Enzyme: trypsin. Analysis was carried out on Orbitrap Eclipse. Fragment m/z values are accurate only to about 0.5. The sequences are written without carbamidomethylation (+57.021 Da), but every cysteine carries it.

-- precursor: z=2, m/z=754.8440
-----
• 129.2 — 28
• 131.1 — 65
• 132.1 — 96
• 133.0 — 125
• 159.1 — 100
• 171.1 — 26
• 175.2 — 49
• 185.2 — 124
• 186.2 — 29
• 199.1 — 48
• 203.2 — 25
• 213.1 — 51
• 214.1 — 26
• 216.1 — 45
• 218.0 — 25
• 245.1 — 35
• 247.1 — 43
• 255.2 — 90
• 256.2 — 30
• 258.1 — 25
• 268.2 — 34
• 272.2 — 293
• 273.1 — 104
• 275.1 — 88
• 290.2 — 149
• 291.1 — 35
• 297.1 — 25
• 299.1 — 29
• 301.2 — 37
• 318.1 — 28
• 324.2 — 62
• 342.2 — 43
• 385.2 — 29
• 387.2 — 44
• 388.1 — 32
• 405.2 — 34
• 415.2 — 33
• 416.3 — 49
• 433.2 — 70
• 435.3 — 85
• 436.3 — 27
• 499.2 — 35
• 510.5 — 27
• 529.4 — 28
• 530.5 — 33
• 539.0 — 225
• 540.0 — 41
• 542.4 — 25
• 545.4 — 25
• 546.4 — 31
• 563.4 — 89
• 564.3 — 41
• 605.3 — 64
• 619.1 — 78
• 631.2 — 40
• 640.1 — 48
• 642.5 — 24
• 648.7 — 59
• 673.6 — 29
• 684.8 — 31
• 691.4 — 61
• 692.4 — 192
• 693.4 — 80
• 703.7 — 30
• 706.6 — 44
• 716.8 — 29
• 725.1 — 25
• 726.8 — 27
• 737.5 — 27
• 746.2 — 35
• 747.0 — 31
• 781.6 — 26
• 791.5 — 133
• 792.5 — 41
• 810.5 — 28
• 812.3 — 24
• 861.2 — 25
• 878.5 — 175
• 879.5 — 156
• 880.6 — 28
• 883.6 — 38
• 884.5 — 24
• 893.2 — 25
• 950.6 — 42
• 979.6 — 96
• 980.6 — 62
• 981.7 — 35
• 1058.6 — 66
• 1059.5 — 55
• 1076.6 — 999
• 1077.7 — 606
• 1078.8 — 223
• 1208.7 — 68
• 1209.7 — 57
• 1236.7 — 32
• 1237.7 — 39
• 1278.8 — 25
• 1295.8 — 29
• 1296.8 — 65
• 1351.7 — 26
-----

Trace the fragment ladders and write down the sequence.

The neutral mass is 1507.673 Da for the 2+ precursor at m/z 754.8440.

y ions read from the C-terminal end; the starting point is water plus a proton (19.018):
y1 175.2: +156.2 = R
y2 272.2: +97.0 = P
y3 435.3: +163.1 = Y
y4 563.4: +128.1 = K/Q
y5 692.4: +129.0 = E
y6 791.5: +99.1 = V
y7 878.5: +87.0 = S
y8 979.6: +101.1 = T
y9 1076.6: +97.0 = P
MH+ exceeds the last y ion by 432.1, corresponding to a stretch of undetermined residues

Beginning at a proton (1.007), read the b ions from the N-terminus:
b2 159.1: +158.1 = a gap that fits A + S, or G + T (order open)
b3 216.1: +57.0 = G
b4 273.1: +57.0 = G
b5 433.2: +160.1 = C(+57.02)
b7 631.2: +198.0 = a gap that fits P + T, or V + V (order open)
b 1237.7: +606.5 = a stretch of undetermined residues
Last b ion to whole peptide (MH+, less water): 253.0 = a gap that fits P + R (order open)

That gives [gap 158.1]GGCPTSVE(K/Q)YPR; these steps do not settle the rest.

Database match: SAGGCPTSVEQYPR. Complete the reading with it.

SA weighs 158.069, for the gap of 158.1.
The whole peptide comes to 1507.673 Da, against 1507.673 measured.

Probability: 99%
Assigned peaks: a(2) (131.1), b(2) (159.1), y(1) (175.2), b(3) (216.1), a(4) (245.1), b(4)-H2O or y(2)-NH3 (255.2), y(2) (272.2), b(4) (273.1), a(5) (405.2), b(5)-H2O (415.2), b(5) (433.2), y(3) (435.3), y(3) iso1 (436.3), y(9)²⁺ (539.0), y(4) (563.4), y(4) iso1 (564.3), b(7) (631.2), y(5) (692.4), y(5) iso1 (693.4), y(6) (791.5), y(6) iso1 (792.5), y(7) (878.5), y(8) (979.6), y(8) iso1 (980.6), y(9)-H2O (1058.6), y(9) (1076.6), y(9) iso1 (1077.7), b(12) (1237.7)